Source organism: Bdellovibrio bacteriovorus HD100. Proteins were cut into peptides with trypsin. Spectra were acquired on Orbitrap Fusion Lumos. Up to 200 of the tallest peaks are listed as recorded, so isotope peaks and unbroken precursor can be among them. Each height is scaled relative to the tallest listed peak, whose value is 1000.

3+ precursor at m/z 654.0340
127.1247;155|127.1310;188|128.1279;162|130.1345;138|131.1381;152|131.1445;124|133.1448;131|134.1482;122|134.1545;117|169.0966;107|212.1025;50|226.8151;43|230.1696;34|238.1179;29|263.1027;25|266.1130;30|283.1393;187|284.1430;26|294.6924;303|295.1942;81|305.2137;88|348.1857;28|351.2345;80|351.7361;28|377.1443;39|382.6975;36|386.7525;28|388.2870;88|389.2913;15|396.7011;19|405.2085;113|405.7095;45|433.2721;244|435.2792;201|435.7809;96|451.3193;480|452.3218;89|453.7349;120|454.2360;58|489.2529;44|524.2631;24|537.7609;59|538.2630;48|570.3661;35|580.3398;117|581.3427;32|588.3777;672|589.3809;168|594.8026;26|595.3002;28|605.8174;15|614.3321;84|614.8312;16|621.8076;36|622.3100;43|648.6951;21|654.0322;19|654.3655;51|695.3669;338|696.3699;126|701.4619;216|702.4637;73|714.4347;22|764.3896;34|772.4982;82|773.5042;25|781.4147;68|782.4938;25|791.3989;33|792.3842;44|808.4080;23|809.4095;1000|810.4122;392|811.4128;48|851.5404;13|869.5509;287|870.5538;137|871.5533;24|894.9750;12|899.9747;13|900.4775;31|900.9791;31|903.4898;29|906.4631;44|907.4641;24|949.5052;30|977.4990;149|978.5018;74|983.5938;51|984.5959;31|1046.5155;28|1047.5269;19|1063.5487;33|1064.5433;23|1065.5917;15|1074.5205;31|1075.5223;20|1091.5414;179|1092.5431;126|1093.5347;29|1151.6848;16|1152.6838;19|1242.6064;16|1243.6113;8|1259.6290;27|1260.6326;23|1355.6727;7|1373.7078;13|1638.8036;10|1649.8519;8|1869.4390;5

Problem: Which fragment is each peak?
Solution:
451.3193 y1 +K[+304.2071]
588.3777 y2 +H
294.6924 y2++
701.4619 y3 +I
351.2345 y3++
772.4982 y4 +A
386.7525 y4++
869.5509 y5 +P
435.2792 y5++
983.5938 y6 +N
1151.6848 y8 +PA
433.2721 b1 +[+304.2071]-Q
580.3398 b2 +F
695.3669 b3 +D
809.4095 b4 +N
906.4631 b5 +P
977.4990 b6 +A
1091.5414 b7 +N
1259.6290 b9 +PA
570.3661 y2-H2O
791.3989 b4-H2O
792.3842 b4-NH3
1074.5205 b7-NH3
1242.6064 b9-NH3
781.4147 a4
949.5052 a6
1063.5487 a7
654.0322 prec+++
169.0966 internal PA
212.1025 internal NP
263.1027 internal FD
283.1393 internal NPA
377.1443 internal FDN
305.2137 cleaved tag
127.1247 reporter ion
127.1310 reporter ion
128.1279 reporter ion
130.1345 reporter ion
131.1381 reporter ion
131.1445 reporter ion
133.1448 reporter ion
134.1482 reporter ion
134.1545 reporter ion
284.1430 internal NPA isotope
295.1942 y2++ isotope
351.7361 y3++ isotope
435.7809 y5++ isotope
452.3218 y1 isotope
581.3427 b2 isotope
589.3809 y2 isotope
696.3699 b3 isotope
702.4637 y3 isotope
773.5042 y4 isotope
810.4122 b4 isotope
811.4128 b4 2nd isotope
870.5538 y5 isotope
871.5533 y5 2nd isotope
907.4641 b5 isotope
978.5018 b6 isotope
984.5959 y6 isotope
1064.5433 a7 isotope
1075.5223 b7-NH3 isotope
1092.5431 b7 isotope
1152.6838 y8 isotope
1243.6113 b9-NH3 isotope
1260.6326 b9 isotope

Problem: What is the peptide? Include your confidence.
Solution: {"[+304.2071]-QFDNPANPAIHK[+304.2071]": 0.99}